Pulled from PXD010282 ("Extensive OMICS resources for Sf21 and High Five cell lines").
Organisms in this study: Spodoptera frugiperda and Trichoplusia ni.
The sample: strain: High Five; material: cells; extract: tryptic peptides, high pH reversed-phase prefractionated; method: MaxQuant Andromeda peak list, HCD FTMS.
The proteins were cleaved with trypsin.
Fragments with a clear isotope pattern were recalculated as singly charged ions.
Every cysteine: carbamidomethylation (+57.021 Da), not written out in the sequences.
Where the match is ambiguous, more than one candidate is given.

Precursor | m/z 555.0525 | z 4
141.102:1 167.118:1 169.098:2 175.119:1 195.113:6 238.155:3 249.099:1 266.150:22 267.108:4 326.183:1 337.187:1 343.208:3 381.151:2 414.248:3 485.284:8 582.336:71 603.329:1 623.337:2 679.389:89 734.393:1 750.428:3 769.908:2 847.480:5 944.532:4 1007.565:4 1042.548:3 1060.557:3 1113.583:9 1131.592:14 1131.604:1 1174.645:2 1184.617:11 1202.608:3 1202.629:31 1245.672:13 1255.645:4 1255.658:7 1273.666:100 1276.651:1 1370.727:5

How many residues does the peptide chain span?
It contains 22 residues.

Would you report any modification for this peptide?
Negative.

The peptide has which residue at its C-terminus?
Arginine (R).

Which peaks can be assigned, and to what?
internal-PA-CO 141.102; internal-PP-CO 167.118; internal-PA 169.098; y1 175.119; internal-PP 195.113; b2-H2O 249.099; internal-APP 266.150; b2 267.108; y3-NH3 326.183; internal-AAPP 337.187; y3 343.208; b3 381.151; y4 414.248; y5 485.284; y6 582.336; y7 679.389; b14^2 734.393; y8 750.428; b15^2 769.908; y9 847.480; y10 944.532; b9-H2O 1042.548; b9 1060.557; b10-H2O 1113.583; b10 1131.592; b11-H2O 1184.617; b11 1202.629; a12 1245.672; b12-H2O 1255.658; b12 1273.666; b13 1370.727

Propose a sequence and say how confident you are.
EHNIERPALAAAPPAPPAAPAR 0.99

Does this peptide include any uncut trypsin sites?
It has none.

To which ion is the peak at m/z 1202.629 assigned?
For m/z 1202.629, the assignment is b11: the first 11 residues (EHNIERPALAA), charge 1+.

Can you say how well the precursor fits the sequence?
The calculated m/z is 555.0526, so the error is -0.2 ppm.